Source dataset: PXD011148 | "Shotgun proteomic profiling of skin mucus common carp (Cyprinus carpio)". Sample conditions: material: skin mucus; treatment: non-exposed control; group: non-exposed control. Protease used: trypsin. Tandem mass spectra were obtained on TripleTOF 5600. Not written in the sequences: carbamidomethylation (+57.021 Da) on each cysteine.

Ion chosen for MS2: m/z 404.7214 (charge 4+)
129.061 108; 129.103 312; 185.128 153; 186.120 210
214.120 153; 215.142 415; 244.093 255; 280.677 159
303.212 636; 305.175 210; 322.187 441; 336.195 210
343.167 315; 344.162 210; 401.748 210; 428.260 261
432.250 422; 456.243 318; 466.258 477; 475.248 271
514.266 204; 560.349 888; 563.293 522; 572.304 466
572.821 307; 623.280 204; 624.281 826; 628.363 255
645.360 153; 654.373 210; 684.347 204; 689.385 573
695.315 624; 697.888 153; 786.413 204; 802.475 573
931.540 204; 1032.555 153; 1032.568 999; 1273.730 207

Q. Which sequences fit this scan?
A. VNELQTELEKEKR
Assignment confidence: near certain, 99%
Other candidates: none

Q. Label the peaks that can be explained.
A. y2 (303.212) | y3 (432.250) | y4 (560.349) | y4 2+ (280.677) | y5 (689.385) | y6 (802.475) | y6 2+ (401.748) | y7 2+ (466.258) | y8 (1032.568) | y10 (1273.730) | b2 (214.120) | b3 (343.167) | b4 (456.243) | y5-H2O 2+ (336.195) | y9-NH3 2+ (572.304) | y10-H2O 2+ (628.363) | int(NE) (244.093)

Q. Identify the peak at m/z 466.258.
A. The signal at m/z 466.258 corresponds to y7 2+, namely the last 7 residues (ELEKEKR), charge 2+.

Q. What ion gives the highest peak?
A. m/z 1032.568 represents y8, namely the last 8 residues (TELEKEKR), charge 1+.

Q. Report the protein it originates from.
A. Desmoplakin a (dspa, A0A8C1SCN8), residues 1440 to 1452 (other genes whose proteins hold it: 7).